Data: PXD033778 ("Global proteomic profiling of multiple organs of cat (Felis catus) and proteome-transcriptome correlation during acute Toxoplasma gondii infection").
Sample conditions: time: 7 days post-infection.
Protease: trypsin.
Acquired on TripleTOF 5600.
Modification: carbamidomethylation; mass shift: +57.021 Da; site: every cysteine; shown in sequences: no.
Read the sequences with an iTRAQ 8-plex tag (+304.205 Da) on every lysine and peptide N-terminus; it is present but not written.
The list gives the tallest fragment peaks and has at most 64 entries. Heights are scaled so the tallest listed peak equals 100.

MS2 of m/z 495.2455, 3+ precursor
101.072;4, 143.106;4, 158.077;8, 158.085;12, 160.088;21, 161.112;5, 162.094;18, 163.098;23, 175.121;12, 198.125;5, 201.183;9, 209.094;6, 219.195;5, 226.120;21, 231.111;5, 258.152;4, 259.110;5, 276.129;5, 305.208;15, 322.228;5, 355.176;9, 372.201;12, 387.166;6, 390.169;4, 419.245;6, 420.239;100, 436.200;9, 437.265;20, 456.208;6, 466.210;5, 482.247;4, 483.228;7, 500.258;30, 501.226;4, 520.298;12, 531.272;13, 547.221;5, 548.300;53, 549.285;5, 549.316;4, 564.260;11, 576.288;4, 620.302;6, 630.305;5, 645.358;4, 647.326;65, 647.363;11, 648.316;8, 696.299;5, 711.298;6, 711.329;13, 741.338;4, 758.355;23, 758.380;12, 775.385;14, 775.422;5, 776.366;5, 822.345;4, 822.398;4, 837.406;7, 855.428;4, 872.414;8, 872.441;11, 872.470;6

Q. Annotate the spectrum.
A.
175.121  y1
436.200  y3
564.260  y4
711.329  y5
420.239  b1
548.300  b2
645.358  b3
372.201  y3-CH4SO
500.258  y4-CH4SO
547.221  y4-NH3
647.326  y5-CH4SO
775.385  y6-CH4SO
822.345  y6-NH3
872.441  y7-CH4SO
531.272  b2-NH3
520.298  a2
101.072  immonium Q

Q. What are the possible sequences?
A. {"DQPQFQNM[Oxidation]R": 0.99}

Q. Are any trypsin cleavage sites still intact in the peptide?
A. No missed sites.

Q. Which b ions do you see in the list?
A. b1, b2 and b3.